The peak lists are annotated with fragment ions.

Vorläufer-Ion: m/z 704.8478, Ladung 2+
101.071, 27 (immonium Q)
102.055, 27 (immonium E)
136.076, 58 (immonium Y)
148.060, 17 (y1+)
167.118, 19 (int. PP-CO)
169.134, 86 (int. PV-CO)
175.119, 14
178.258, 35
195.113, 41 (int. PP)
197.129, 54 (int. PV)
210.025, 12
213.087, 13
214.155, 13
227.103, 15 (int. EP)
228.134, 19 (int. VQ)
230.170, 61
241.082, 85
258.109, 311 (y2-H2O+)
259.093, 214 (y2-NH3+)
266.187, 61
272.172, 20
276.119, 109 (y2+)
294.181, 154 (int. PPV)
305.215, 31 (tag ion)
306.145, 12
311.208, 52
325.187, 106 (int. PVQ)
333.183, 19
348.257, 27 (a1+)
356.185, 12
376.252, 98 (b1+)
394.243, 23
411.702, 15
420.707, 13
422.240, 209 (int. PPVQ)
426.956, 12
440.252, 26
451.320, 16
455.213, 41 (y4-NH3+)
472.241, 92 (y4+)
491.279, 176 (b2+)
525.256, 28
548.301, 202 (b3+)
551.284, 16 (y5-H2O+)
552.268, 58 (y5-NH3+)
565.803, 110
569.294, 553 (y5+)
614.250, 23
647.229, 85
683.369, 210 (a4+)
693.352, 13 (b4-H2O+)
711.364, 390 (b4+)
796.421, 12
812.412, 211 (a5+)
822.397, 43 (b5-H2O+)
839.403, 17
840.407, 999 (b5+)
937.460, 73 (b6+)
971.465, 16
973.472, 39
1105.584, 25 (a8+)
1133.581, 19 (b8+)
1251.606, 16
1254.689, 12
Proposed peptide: (tmtpro)-ADGYEPPVQE (99%)
Formula: C56[13C]7H94N12[15N]2O22
Matched intensity: 84%
Bond coverage: 8 of 9
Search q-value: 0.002
Neutral mass: 1407.681 Da
Specificity: one end was not made by the enzyme

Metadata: Sample origin: Mus musculus. Experimental condition: material: heart. Protease: trypsin. MS/MS on Orbitrap Fusion Lumos, fragmentation by HCD.